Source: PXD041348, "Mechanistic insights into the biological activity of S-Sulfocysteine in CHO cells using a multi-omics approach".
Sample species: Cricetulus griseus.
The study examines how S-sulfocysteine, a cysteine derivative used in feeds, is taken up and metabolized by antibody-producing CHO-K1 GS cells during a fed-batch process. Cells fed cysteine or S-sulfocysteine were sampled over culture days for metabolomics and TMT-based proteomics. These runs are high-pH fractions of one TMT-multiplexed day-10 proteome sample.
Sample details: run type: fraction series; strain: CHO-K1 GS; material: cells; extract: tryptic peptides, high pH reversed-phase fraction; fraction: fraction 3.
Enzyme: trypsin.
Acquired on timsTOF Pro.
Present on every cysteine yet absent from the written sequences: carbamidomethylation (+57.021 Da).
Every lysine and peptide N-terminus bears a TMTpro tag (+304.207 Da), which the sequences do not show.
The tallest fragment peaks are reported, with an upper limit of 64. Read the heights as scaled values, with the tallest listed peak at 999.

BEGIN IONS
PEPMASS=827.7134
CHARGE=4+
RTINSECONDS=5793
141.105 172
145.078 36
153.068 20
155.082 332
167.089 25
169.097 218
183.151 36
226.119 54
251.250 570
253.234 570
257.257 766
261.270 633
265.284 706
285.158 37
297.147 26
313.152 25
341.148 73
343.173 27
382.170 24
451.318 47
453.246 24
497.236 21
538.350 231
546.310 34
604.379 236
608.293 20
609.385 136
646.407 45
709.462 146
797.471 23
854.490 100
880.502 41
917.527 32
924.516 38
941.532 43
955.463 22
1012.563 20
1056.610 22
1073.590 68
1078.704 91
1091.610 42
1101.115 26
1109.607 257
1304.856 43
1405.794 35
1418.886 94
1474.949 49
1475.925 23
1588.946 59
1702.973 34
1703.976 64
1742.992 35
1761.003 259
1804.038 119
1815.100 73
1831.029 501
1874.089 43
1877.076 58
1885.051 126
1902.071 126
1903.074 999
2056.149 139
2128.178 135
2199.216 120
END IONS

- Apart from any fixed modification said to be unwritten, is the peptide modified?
  No, nothing to report.

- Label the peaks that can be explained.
  451.32 (y1), 538.35 (y2), 609.39 (y3), 797.47 (y5), 854.49 (y6), 1012.56 (y8), 1109.61 (y9), 646.41 (b3), 1078.70 (b4), 604.38 (b5++), 1588.95 (b9), 1703.98 (b10), 1761.00 (b11), 1903.07 (b13), 2128.18 (b16), 2199.22 (b17), 1091.61 (y9-H2O), 546.31 (y9-H2O++), 1742.99 (b11-H2O), 1885.05 (b13-H2O), 226.12 (internal APG), 313.15 (internal PASG), 497.24 (internal PLGND)

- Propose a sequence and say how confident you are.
  1. ELVKEPLGNDGAAPGAAPASGSTASK (prob. 99%)

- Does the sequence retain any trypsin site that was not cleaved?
  Number missed: 1, directly after K4.

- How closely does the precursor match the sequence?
  Error in ppm: +0.1 (calculated m/z 827.7133).

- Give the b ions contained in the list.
  b3, b4, b5, b9, b10, b11, b13, b16 and b17.